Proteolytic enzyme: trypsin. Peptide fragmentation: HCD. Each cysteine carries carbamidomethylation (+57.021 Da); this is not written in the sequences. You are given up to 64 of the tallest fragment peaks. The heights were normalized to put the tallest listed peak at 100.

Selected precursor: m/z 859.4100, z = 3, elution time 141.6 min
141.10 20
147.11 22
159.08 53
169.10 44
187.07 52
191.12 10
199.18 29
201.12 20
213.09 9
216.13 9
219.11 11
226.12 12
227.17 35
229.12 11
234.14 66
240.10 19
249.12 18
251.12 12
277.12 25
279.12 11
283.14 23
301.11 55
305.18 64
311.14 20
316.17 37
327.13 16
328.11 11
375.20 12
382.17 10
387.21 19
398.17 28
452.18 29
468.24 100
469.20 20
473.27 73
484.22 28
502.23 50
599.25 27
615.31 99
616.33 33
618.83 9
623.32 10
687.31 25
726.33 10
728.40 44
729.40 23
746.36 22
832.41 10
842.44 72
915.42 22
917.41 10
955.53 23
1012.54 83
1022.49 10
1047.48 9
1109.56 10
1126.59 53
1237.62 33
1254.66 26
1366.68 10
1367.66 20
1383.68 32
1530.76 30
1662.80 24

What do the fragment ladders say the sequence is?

A neutral mass of 2575.208 Da follows from the precursor at m/z 859.4100 with charge 3+.

We read the y series from the C-terminus, starting from water plus a proton (19.018):
y1 147.11: +128.09 = K
y2 234.14: +87.03 = S
y3 305.18: +71.04 = A
y4 468.24: +163.06 = Y
y5 615.31: +147.07 = F
y6 728.40: +113.09 = L/I
y7 842.44: +114.04 = N
y8 955.53: +113.09 = L/I
y9 1012.54: +57.01 = G
y10 1126.59: +114.05 = N
y11 1254.66: +128.07 = Q
y13 1530.76: +276.10 = maybe E + F; order not shown
Taking the last y ion from MH+ leaves 1045.46 = a gap, left open

b ions read from the N-terminal end; the starting point is a proton (1.007):
b? 187.07: +186.06 = maybe W, or A + D, or E + G; order not shown
b? 301.11: +114.04 = N
b? 398.17: +97.06 = P
b? 469.20: +71.03 = A
b? 687.31: +218.11 = maybe A + F; order not shown
b? 915.42: +228.11 = maybe D + L/I, or E + V, or M + P; order not shown

The complement of y 1530.76 lies 131.04 from b 915.42: M

From these steps alone: <gap 186.06>NPA<gap 218.11><gap 228.11>M<gap 276.10>QNGLNLFYASK. L = Leu or Ile.

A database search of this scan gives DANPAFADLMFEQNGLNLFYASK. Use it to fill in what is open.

DA weighs 186.064, for the gap of 186.06.
FA weighs 218.106, for the gap of 218.11.
DL weighs 228.111, for the gap of 228.11.
FE weighs 276.111, for the gap of 276.10.
The peptide's calculated mass is 2575.205 Da.

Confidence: 99%
Peak annotations: [(141.10, "int(PA-CO)"), (147.11, "y1"), (159.08, "a2"), (169.10, "int(PA)"), (187.07, "b2"), (191.12, "int(AF-CO)"), (201.12, "int(DL-CO)"), (216.13, "y2-H2O"), (219.11, "int(AF)"), (229.12, "int(DL)"), (234.14, "y2"), (249.12, "int(FE-CO)"), (251.12, "int(MF-CO)"), (277.12, "int(FE)"), (279.12, "int(MF)"), (283.14, "int(ANP)"), (301.11, "b3"), (305.18, "y3"), (311.14, "int(FY)"), (316.17, "int(PAF)"), (375.20, "int(NLF)"), (382.17, "int(FYA)"), (387.21, "int(PAFA)"), (398.17, "b4"), (452.18, "b5-NH3"), (468.24, "y4"), (469.20, "b5"), (502.23, "int(PAFAD)"), (599.25, "b6-NH3"), (615.31, "y5"), (618.83, "y11-H2O²⁺"), (687.31, "b7"), (728.40, "y6"), (842.44, "y7"), (915.42, "b9"), (955.53, "y8"), (1012.54, "y9"), (1109.56, "y10-NH3"), (1126.59, "y10"), (1237.62, "y11-NH3"), (1254.66, "y11"), (1366.68, "y12-NH3"), (1383.68, "y12"), (1530.76, "y13")]